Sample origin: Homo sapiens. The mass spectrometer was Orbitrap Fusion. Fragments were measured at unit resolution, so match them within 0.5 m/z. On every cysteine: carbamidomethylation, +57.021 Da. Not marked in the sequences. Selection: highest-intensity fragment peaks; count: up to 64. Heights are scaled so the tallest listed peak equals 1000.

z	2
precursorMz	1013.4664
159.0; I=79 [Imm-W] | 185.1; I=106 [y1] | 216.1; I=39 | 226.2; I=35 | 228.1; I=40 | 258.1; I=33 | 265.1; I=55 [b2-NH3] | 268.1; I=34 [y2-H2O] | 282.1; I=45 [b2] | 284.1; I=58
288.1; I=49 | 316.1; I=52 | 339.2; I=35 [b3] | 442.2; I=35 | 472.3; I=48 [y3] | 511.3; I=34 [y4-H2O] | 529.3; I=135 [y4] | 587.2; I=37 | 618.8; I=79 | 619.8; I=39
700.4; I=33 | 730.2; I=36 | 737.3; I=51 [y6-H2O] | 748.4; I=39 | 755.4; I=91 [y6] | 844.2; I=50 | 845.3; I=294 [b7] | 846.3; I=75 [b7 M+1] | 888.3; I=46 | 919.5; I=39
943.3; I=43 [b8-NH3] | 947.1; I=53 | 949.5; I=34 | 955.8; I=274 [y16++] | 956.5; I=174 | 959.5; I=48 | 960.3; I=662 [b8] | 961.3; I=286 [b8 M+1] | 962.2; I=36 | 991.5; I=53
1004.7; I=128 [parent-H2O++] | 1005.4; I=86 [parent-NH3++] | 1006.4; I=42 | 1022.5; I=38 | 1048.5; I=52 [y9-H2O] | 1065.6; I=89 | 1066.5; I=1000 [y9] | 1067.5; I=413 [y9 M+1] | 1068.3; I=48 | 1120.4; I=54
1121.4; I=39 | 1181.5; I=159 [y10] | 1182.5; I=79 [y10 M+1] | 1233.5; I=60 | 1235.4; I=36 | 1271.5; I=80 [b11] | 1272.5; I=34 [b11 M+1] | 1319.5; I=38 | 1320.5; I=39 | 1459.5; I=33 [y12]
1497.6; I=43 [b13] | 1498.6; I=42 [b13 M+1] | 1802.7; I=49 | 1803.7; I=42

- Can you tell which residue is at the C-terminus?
  R, that is, arginine.

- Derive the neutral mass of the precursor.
  From (m/z − 1.00728) × 2 we get 2024.918 Da.

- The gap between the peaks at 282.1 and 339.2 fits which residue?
  Observed 57.1, residue mass 57.0, matched to glycine (G).

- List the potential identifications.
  {"DR[Label:13C(6)15N(4)]GPMYDDPTLPEGWTR[Label:13C(6)15N(4)]": "99%"}

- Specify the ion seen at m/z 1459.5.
  That peak, m/z 1459.5, is y12: the last 12 residues (YDDPTLPEGWTR), charge 1+.

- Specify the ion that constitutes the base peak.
  m/z 1066.5 is labelled y9, which refers to the last 9 residues (PTLPEGWTR), charge 1+.

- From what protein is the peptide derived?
  Methyl-CpG-binding protein 2 (MECP2, P51608), residues 90 to 106.